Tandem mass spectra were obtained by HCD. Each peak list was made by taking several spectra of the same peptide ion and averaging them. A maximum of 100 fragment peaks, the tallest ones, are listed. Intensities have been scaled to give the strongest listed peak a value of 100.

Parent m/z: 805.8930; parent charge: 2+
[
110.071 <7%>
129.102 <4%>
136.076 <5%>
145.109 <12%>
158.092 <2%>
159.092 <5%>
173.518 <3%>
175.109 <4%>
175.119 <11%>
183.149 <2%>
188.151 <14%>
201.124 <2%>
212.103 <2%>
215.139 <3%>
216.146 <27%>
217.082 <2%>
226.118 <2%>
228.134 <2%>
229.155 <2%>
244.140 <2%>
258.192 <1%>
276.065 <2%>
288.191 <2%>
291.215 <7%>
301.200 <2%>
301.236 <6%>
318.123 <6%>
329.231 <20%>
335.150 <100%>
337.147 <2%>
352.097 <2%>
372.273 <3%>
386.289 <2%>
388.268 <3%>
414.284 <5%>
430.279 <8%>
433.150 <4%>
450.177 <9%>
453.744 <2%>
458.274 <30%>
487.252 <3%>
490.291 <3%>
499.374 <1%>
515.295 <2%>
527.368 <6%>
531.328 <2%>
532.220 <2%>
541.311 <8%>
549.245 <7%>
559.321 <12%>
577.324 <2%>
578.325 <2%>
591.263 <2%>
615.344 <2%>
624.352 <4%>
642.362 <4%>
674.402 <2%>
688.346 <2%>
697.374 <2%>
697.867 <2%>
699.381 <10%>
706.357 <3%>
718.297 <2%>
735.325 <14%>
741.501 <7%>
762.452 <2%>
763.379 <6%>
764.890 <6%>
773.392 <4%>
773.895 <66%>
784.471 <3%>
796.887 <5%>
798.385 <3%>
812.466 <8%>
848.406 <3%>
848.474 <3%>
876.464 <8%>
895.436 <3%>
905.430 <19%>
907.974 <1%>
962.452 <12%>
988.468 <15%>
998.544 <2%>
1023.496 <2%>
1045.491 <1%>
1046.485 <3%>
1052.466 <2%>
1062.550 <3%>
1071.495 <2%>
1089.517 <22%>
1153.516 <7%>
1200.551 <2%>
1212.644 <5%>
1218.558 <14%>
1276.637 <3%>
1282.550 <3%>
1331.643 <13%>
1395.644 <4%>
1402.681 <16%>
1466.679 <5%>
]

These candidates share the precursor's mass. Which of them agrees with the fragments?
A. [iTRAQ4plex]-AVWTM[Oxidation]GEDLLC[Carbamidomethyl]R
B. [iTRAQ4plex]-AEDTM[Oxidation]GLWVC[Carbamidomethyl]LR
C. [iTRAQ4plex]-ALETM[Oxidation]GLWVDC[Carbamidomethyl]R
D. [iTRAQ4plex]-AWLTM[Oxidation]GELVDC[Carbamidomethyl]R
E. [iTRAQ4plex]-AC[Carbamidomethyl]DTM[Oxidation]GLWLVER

Option C, [iTRAQ4plex]-ALETM[Oxidation]GLWVDC[Carbamidomethyl]R. Count the b and y ions that match: 5 for A, 3 for B, 20 for C, 11 for D and 3 for E.

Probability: 0.99
Matched peaks:
y2+	335.150
parent-CH4SO++	773.895
b3+	458.274
b1+	216.146
y9-CH4SO+	1089.517
b2+	329.231
y7+	905.430
y8-CH4SO+	988.468
a1+	188.151
y5+	735.325
y10-CH4SO+	1218.558
y11-CH4SO+	1331.643
whole tag	145.109
b4+	559.321
y1+	175.119
b6-CH4SO+	699.381
y3+	450.177
a3+	430.279
b4-H2O+	541.311
b7+	876.464
b7-CH4SO+	812.466
y9+	1153.516
y4+	549.245
b6+	763.379
a2+	301.236
y2-NH3+	318.123
b10-CH4SO+	1212.644
imm(W)	159.092
parent-H2O++	796.887
b5-CH4SO+	642.362
y3-NH3+	433.150
y11+	1395.644
b5+	706.357
y6+	848.406
y10+	1282.550
b8+	1062.550
b10+	1276.637
a7+	848.474
y5-NH3+	718.297
y8+	1052.466
b8-CH4SO+	998.544
y1-NH3+	158.092
a4+	531.328
y4-NH3+	532.220
b5-H2O+	688.346
internal-DC[Carbamidomethyl]	276.065